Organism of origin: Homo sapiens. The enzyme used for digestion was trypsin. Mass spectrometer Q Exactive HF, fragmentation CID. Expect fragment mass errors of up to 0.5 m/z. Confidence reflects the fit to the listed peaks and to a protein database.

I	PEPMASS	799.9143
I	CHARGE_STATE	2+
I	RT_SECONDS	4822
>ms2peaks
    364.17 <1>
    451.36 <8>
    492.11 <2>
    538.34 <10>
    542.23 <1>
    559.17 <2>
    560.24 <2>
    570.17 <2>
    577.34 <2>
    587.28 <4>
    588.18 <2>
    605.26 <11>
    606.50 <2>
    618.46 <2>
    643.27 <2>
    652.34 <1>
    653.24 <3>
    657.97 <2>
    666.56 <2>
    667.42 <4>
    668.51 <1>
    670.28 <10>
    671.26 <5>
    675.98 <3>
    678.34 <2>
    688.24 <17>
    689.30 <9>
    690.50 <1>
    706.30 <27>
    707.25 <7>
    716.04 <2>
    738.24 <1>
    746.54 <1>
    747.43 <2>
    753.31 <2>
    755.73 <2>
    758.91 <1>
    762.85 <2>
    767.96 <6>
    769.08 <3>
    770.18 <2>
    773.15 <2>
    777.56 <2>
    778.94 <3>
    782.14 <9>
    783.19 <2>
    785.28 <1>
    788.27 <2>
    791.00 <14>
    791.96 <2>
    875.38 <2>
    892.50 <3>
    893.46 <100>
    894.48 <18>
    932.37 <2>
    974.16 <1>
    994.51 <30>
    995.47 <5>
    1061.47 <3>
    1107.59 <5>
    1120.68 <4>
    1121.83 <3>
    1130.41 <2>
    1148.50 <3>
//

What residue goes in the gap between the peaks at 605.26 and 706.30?
The observed gap, 101.04, agrees with the residue mass of threonine (T), 101.05.

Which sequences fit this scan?
TFDQLTPEESK(tmtpro) [99%]

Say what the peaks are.
y1+ = 451.36, y2+ = 538.34, y3+ = 667.42, y5+ = 893.46, y6+ = 994.51, y7+ = 1107.59, y8++ = 618.46, y9++ = 675.98, b5+ = 605.26, b6+ = 706.30, b8+ = 932.37, b9+ = 1061.47, b10+ = 1148.50, y5-H2O+ = 875.38, b5-H2O+ = 587.28, b6-H2O+ = 688.24, a5+ = 577.34, precursor-H2O++ = 791.00, y3+ isotope = 668.51, b6+ isotope = 707.25, y5+ isotope = 894.48, y6+ isotope = 995.47

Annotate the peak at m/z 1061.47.
m/z 1061.47 represents b9+, namely the first 9 residues (TFDQLTPEE), charge 1+.